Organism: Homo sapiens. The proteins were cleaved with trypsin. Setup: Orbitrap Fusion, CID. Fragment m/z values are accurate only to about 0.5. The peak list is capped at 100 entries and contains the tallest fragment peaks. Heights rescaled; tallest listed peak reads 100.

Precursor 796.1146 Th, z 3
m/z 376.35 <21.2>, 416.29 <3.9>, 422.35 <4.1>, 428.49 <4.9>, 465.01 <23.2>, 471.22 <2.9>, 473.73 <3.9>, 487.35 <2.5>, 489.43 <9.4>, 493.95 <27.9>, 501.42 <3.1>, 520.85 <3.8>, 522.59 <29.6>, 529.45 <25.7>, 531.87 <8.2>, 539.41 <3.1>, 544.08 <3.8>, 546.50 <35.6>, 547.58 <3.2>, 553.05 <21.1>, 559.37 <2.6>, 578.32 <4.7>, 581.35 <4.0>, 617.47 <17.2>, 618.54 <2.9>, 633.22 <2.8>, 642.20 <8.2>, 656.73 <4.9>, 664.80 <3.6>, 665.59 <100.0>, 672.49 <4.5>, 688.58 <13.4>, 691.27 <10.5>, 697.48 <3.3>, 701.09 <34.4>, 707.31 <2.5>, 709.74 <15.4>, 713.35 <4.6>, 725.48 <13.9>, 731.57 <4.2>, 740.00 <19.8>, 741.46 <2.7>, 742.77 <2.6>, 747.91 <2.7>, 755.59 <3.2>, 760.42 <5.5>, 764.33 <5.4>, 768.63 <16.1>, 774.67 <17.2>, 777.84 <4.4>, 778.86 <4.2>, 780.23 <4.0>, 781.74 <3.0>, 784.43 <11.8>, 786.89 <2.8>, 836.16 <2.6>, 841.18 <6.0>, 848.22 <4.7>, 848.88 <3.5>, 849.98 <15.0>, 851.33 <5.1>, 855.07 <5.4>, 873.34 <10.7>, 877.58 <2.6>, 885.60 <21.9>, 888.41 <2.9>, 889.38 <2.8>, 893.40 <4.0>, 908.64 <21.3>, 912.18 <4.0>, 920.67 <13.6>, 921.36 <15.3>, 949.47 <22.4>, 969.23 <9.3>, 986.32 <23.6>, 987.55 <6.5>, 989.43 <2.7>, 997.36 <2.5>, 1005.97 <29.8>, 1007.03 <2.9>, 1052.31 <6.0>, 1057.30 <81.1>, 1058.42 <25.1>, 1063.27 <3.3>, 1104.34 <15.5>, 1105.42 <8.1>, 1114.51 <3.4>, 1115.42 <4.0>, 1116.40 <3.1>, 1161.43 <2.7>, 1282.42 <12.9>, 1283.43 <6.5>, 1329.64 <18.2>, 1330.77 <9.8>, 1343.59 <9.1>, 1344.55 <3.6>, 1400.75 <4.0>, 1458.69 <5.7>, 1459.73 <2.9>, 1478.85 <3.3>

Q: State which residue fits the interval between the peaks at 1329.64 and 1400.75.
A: Subtraction gives 71.11, which matches the residue mass of alanine (A) (71.04).

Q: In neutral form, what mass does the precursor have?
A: Computed: 2385.322 Da. Method: (m/z − 1.00728) × 3.

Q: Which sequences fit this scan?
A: (tmt)-GEAGQSNIAPQPVGYAAGLK(tmt)
Probability correct: 0.90

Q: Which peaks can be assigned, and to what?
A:
376.35  y1
416.29  b2
487.35  b3
489.43  y2
529.45  b9²⁺ or y3-NH3
546.50  y3
547.58  y3 M+1
553.05  y9²⁺
617.47  y4
618.54  y4 M+1
642.20  b11²⁺
665.59  y11²⁺
672.49  b5
688.58  y5
701.09  y12²⁺
740.00  b13²⁺
768.63  b14²⁺
849.98  b15²⁺
873.34  b7
885.60  b16²⁺
908.64  y7
949.47  b18²⁺
986.32  b8 or y18²⁺
1005.97  b19²⁺
1057.30  b9
1058.42  b9 M+1
1282.42  b11
1283.43  b11 M+1
1329.64  y11
1330.77  y11 M+1
1400.75  y12
1478.85  b13

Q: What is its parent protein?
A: Protein PRRC1 (PRRC1, Q96M27), residues 288 to 307.